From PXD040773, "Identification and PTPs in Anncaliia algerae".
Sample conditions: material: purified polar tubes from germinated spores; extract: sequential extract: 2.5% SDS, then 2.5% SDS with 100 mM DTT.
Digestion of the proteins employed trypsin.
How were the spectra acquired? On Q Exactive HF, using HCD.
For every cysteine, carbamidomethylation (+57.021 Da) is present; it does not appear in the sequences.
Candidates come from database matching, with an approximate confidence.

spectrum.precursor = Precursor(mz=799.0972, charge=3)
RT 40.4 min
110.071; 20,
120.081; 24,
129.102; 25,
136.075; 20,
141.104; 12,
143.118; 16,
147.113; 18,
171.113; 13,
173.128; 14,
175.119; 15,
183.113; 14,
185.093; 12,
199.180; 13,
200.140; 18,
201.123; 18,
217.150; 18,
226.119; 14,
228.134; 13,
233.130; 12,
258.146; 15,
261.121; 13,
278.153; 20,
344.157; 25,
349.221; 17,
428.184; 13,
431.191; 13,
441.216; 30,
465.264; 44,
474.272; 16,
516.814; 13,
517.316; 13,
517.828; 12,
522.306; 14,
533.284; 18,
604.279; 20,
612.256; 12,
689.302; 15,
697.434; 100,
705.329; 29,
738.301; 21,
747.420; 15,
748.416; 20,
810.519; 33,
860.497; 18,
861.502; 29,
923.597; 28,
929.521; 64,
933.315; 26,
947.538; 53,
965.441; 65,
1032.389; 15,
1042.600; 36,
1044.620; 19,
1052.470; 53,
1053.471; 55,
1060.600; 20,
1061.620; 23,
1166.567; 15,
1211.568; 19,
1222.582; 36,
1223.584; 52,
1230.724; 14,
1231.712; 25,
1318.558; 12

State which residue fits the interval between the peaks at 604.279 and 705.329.
The gap is 101.050, which matches threonine (T), residue mass 101.048.

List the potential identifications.
VGPAHATLLSLLGISPYTYYMK (99%)

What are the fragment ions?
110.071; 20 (imm H),
120.081; 24 (unknown),
129.102; 25 (a2),
136.075; 20 (imm Y),
141.104; 12 (unknown),
143.118; 16 (internal LG-CO),
147.113; 18 (y1),
171.113; 13 (internal LG),
173.128; 14 (internal LS-CO),
175.119; 15 (unknown),
183.113; 14 (internal LS-H2O),
185.093; 12 (internal SP),
199.180; 13 (unknown),
200.140; 18 (unknown),
201.123; 18 (internal LS),
217.150; 18 (unknown),
226.119; 14 (internal GPA),
228.134; 13 (unknown),
233.130; 12 (internal PY-CO),
258.146; 15 (internal GIS),
261.121; 13 (internal PY),
278.153; 20 (y2),
344.157; 25 (y5-H2O 2+),
349.221; 17 (unknown),
428.184; 13 (internal YTY),
431.191; 13 (unknown),
441.216; 30 (y3),
465.264; 44 (b10-H2O 2+),
474.272; 16 (b10 2+),
516.814; 13 (unknown),
517.316; 13 (unknown),
517.828; 12 (unknown),
522.306; 14 (unknown),
533.284; 18 (b6),
604.279; 20 (y4),
612.256; 12 (unknown),
689.302; 15 (unknown),
697.434; 100 (unknown),
705.329; 29 (y5),
738.301; 21 (unknown),
747.420; 15 (b8),
748.416; 20 (unknown),
810.519; 33 (unknown),
860.497; 18 (b9),
861.502; 29 (unknown),
923.597; 28 (unknown),
929.521; 64 (b10-H2O),
933.315; 26 (unknown),
947.538; 53 (b10),
965.441; 65 (y7),
1032.389; 15 (unknown),
1042.600; 36 (b11-H2O),
1044.620; 19 (unknown),
1052.470; 53 (y8),
1053.471; 55 (y8 13C),
1060.600; 20 (b11),
1061.620; 23 (unknown),
1166.567; 15 (unknown),
1211.568; 19 (unknown),
1222.582; 36 (y10),
1223.584; 52 (y10 13C),
1230.724; 14 (b13),
1231.712; 25 (unknown),
1318.558; 12 (unknown)
Probably mixed in: DRDNDSDDVESNLLLPAGIALR (3+), giving y1 175.12, y7 697.43, y8 810.52, b8 933.32, b9 1032.39